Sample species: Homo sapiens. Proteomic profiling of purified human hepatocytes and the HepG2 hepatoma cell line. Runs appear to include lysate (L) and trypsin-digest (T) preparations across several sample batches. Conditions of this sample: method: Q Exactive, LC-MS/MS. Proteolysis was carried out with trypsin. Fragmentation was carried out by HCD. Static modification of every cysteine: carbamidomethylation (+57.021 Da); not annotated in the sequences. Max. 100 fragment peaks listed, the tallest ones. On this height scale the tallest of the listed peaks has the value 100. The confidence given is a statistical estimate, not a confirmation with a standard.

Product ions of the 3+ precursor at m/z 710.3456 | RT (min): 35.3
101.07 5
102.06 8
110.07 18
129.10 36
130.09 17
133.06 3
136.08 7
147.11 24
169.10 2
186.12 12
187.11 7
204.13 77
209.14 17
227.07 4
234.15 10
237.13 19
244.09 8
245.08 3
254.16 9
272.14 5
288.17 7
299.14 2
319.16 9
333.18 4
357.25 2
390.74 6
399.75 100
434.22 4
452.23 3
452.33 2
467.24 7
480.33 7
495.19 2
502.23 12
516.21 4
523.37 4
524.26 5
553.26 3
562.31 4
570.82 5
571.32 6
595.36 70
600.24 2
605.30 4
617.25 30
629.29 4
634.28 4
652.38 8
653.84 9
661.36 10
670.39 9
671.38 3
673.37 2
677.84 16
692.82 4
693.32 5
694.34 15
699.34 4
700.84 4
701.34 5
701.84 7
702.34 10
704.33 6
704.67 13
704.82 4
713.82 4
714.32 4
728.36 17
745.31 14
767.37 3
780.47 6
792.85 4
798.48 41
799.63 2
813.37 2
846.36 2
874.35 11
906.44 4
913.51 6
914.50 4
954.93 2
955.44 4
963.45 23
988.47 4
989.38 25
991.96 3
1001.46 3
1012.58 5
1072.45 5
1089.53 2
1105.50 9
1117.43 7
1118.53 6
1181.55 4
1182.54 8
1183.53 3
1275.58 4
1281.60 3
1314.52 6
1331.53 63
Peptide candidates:
- RDTEDQEDQVDPRLIDGK, very strong
Modified residues: none; Formula: C86H141N27O36; Bonds covered: 13 of 17; Organism: Homo sapiens; Order not fixed by the main ion series: R1-D2, T3-E4, P12-R13
Annotated peaks: immonium Q (101.07), immonium E (102.06), y1-H2O (129.10), y1-NH3 (130.09), y1 (147.11), y2-H2O (186.12), y2-NH3 (187.11), y2 (204.13), int(ED-H2O) (227.07), int(DQ) (244.09), int(ED) (245.08), int(PR) (254.16), b2 (272.14), y3 (319.16), y7-H2O++ (390.74), y7++ (399.75), int(PRLI) (480.33), b8++ (495.19), b4 (502.23), y10-NH3++ (562.31), y10++ (570.82), y10++ 13C (571.32), int(PRLID) (595.36), b10-NH3++ (600.24), b5 (617.25), int(PRLIDG) (652.38), precursor-H2O+++ (704.33), precursor-NH3+++ (704.67), b6 (745.31), y7-H2O (780.47), b13++ (792.85), y7 (798.48), a7 (846.36), b7 (874.35), y8 (913.51), b16-NH3++ (954.93), b16++ (963.45), b8 (989.38), b17++ (991.96), y9 (1012.58), b11 (1331.53)